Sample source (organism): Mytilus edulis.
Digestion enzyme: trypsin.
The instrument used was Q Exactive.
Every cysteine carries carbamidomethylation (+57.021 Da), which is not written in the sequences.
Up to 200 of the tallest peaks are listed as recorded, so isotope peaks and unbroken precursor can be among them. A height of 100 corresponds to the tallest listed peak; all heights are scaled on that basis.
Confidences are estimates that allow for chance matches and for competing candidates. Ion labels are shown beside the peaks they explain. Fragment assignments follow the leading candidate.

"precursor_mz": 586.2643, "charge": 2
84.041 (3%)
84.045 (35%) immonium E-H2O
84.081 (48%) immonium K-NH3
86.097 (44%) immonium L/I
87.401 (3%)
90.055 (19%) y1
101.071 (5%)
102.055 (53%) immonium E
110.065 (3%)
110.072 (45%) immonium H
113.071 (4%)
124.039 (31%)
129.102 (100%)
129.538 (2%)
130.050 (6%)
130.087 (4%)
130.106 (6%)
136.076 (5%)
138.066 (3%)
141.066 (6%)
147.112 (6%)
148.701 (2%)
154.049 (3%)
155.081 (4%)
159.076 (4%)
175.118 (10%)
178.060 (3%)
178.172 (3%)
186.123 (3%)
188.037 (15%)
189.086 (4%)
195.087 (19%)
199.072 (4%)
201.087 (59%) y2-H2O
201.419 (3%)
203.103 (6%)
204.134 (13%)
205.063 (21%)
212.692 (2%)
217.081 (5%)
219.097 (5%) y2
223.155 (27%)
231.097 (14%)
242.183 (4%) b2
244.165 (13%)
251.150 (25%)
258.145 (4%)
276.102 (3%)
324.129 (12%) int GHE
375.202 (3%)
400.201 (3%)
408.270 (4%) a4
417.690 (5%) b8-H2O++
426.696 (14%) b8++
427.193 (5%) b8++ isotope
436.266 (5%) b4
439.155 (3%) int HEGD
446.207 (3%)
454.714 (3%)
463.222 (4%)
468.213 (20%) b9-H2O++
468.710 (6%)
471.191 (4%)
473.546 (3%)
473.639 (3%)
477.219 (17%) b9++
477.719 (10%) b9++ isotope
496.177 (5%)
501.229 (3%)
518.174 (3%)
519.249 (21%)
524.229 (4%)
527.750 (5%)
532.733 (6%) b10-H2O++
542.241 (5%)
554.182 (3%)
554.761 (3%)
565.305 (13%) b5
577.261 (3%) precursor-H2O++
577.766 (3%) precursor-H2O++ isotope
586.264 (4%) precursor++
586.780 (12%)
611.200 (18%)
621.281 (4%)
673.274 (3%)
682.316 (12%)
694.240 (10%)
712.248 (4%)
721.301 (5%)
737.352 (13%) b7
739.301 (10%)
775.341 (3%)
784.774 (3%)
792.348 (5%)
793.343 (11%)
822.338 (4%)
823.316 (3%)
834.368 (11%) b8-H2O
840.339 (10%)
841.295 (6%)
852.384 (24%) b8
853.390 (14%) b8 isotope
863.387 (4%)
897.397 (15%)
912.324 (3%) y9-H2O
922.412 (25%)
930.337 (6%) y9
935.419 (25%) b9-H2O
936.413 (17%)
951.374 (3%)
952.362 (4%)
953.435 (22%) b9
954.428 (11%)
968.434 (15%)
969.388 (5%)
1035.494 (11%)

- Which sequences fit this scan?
  LKGHEGDDTEA (confidence 0.99)

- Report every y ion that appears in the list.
  y1, y2 and y9.